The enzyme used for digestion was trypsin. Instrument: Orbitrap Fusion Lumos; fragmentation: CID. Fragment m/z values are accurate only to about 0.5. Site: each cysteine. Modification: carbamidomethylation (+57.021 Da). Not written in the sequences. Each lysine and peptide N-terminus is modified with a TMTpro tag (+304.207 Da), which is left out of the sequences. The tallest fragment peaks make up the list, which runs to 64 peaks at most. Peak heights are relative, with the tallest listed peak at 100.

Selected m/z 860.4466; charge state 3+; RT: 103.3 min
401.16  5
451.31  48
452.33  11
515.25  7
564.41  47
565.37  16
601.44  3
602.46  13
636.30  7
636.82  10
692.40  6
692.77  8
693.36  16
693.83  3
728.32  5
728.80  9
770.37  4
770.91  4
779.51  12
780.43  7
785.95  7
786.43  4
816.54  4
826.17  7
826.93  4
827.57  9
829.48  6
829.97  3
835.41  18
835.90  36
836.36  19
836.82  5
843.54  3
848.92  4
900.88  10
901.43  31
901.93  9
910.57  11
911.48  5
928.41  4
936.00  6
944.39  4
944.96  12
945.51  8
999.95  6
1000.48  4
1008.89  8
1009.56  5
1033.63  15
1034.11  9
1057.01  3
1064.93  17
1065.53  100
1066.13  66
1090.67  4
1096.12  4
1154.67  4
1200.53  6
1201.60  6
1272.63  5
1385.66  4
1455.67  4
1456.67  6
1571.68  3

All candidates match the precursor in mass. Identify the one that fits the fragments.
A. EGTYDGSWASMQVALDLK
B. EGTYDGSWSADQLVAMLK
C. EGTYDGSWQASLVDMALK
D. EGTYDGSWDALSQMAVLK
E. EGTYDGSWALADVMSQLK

Which one? E, EGTYDGSWALADVMSQLK.

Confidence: confident, 99%
Ions assigned: 451.31 (y1), 452.33 (y1 M+1), 564.41 (y2), 565.37 (y2 M+1), 636.30 (b9++), 692.40 (y3), 692.77 (b10++), 728.80 (b11++), 779.51 (y4), 780.43 (y4 M+1), 785.95 (b12++), 835.90 (b13++), 900.88 (b14++), 910.57 (y5), 911.48 (y5 M+1), 944.39 (b15++), 1009.56 (y6), 1200.53 (b8), 1455.67 (b11)